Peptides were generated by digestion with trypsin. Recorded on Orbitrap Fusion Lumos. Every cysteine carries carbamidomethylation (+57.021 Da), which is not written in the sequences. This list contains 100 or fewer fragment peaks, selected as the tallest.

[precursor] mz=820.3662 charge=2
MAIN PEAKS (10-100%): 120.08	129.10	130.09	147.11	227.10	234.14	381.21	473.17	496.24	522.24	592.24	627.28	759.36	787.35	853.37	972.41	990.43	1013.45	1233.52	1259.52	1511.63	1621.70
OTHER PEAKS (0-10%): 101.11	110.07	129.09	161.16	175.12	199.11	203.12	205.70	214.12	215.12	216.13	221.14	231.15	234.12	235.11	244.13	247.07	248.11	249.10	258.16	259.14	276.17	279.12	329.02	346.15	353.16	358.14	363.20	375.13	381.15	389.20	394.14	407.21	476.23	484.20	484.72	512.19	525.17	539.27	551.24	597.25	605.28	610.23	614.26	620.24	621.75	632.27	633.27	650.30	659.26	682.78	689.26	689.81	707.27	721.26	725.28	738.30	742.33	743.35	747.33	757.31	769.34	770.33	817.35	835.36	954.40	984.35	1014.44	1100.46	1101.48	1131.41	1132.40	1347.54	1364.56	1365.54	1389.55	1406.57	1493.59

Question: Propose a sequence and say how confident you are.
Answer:
1) KFMDQHPEMDFSK (very high, 99%)

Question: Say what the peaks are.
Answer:
* 147.11 = y1
* 234.14 = y2
* 381.21 = y3
* 496.24 = y4
* 627.28 = y5
* 853.37 = y7
* 990.43 = y8
* 1233.52 = y10
* 1364.56 = y11
* 682.78 = y11^2+
* 1511.63 = y12
* 276.17 = b2
* 407.21 = b3
* 522.24 = b4
* 650.30 = b5
* 787.35 = b6
* 1013.45 = b8
* 1259.52 = b10
* 1406.57 = b11
* 129.10 = y1-H2O
* 130.09 = y1-NH3
* 216.13 = y2-H2O
* 363.20 = y3-H2O
* 835.36 = y7-H2O
* 972.41 = y8-H2O
* 1101.48 = y9-NH3
* 551.24 = y9-NH3^2+
* 1347.54 = y11-NH3
* 258.16 = b2-H2O
* 259.14 = b2-NH3
* 389.20 = b3-H2O
* 633.27 = b5-NH3
* 769.34 = b6-H2O
* 770.33 = b6-NH3
* 621.75 = b10-NH3^2+
* 1389.55 = b11-NH3
* 101.11 = a1
* 759.36 = a6
* 199.11 = int. PE-CO
* 227.10 = int. PE
* 235.11 = int. FS
* 247.07 = int. MD
* 279.12 = int. FM
* 358.14 = int. PEM
* 375.13 = int. MDQ
* 381.15 = int. DQH
* 394.14 = int. FMD
* 473.17 = int. PEMD
* 620.24 = int. PEMDF
* 707.27 = int. PEMDFS
* 110.07 = imm. H
* 120.08 = imm. F